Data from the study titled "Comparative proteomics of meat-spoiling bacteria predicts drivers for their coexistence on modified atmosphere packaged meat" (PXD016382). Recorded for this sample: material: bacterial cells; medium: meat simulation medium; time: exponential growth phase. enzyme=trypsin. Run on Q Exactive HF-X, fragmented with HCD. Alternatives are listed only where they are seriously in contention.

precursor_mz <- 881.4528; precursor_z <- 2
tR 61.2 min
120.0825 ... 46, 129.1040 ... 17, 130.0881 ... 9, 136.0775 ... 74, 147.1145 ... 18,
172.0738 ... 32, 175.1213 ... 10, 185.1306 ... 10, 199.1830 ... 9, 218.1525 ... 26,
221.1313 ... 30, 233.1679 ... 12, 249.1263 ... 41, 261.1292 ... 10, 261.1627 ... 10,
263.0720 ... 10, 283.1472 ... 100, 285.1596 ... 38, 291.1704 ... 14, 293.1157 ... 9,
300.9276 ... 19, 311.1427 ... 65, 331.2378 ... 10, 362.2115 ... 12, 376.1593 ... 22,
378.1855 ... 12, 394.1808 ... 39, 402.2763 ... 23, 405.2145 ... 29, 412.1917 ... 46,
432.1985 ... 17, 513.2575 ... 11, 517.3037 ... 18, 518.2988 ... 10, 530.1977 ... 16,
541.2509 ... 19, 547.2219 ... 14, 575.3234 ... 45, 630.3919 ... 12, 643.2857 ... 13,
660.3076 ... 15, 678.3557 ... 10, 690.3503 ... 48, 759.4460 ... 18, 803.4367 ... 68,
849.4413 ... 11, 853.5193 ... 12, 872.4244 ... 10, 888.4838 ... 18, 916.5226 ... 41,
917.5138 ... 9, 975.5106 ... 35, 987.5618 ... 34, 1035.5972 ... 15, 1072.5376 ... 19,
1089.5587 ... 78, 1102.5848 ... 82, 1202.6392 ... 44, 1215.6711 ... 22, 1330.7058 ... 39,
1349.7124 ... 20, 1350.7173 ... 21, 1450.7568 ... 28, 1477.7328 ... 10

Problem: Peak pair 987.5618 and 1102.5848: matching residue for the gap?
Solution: Gap: 115.0230 | Match: aspartate (D) | Residue mass: 115.0269

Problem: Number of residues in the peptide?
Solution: Residues: 17.

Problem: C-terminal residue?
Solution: Lysine (K)

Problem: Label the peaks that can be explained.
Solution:
129.1040: y1-H2O
130.0881: y1-NH3
147.1145: y1
172.0738: b2
285.1596: b3
291.1704: y3
376.1593: LM(ox)D internal
405.2145: y4
432.1985: b4
518.2988: y5
530.1977: b5-NH3
547.2219: b5
575.3234: y6
643.2857: b6-NH3
660.3076: b6
690.3503: y7
803.4367: y8
916.5226: y9
987.5618: y10
1072.5376: b10
1102.5848: y11
1215.6711: y12
1330.7058: y13
1477.7328: y14

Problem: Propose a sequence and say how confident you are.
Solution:
- GNLM(ox)DIDAIIDGLNSGK (prob. 0.95)
- YFTFLNSEEIDALAK as its M+1 isotope (prob. 0.05)

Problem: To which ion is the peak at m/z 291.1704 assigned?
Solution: m/z 291.1704 is due to y3, that is, the last 3 residues (SGK), charge 1+.

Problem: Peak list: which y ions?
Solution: y1, y3, y4, y5, y6, y7, y8, y9, y10, y11, y12, y13 and y14.

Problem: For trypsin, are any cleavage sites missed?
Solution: The peptide contains none.